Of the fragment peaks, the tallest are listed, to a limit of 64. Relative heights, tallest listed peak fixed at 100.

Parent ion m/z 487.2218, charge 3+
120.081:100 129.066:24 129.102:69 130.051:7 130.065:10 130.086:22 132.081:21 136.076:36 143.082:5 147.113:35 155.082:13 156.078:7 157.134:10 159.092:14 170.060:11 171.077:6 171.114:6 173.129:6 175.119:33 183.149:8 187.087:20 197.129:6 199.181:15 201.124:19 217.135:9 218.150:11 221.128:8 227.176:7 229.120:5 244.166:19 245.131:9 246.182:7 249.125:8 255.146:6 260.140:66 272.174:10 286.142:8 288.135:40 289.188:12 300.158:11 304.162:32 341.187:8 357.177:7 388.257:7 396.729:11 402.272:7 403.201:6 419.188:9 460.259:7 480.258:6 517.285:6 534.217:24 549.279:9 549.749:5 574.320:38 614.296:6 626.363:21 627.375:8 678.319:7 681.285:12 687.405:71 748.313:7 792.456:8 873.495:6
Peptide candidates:
1. KWAYETFDDER: almost certain, 99%
Precursor mass error: +1.4 ppm; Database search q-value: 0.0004; Measured neutral mass: 1458.644 Da
Explained peaks: imm(F) 120.081 | imm(Y) 136.076 | y_1+ 175.119 | y_2+ 304.162 | y_4+ 534.217 | imm(W) 159.092 | y_5+ 681.285 | y_3+ 419.188 | b_4+ 549.279 | b_5+ 678.319

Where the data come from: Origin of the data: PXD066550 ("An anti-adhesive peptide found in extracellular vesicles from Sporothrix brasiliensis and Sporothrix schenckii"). Source organism: Sporothrix sp. Extracellular vesicles were isolated from two sporotrichosis agents, Sporothrix brasiliensis and Sporothrix schenckii, grown on solid medium, and their protein cargo was characterised by label-free proteomics to find shared and species-specific components. Three biological replicates per species were run, mostly in technical duplicate. Digestion protease: trypsin. Run on Orbitrap Exploris 480, fragmented with HCD.